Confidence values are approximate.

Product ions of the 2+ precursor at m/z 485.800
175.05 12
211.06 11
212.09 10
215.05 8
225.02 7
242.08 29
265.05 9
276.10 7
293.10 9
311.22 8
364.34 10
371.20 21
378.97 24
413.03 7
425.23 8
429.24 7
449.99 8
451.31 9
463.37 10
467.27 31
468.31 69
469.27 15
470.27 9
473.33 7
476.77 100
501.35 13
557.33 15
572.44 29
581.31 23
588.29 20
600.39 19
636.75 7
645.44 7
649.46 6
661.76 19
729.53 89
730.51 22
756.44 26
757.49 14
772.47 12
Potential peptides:
- LQEVGALLK (confident, 98%)
Molecular formula: C44H79N11O13
Intensity explained: 43%
Cleavages seen: 4 of 8
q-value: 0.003
Source protein: Isoleucine--tRNA ligase (ileS, A0A7V9Z528)
Position in protein: 377-385
Order not shown by the fragments: G5-K9
Explained peaks:
ion	m/z
b2-NH3+	225.02
b2+	242.08
b3+	371.20
y8++	429.24
p-H2O++	476.77
y5+	501.35
b6-NH3+	581.31
y6+	600.39
y7+	729.53
y7+ 13C	730.51

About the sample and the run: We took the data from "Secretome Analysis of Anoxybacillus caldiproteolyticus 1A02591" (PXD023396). The sample comes from Thermaerobacillus caldiproteolyticus. Sample details: strain: 1A02591; material: culture supernatant (secretome); medium: casein medium (0.3% casein, 0.2% yeast extract, artificial seawater, pH 7.5); time: 12 h growth at 55°C; extract: TCA/acetone precipitated proteins, trypsin digest; genome: JAEILW000000000. Proteins were subjected to digestion with trypsin. Instrument: LTQ Orbitrap Elite; fragmentation: CID. Fragment masses are of low resolution, good to about 0.5 m/z.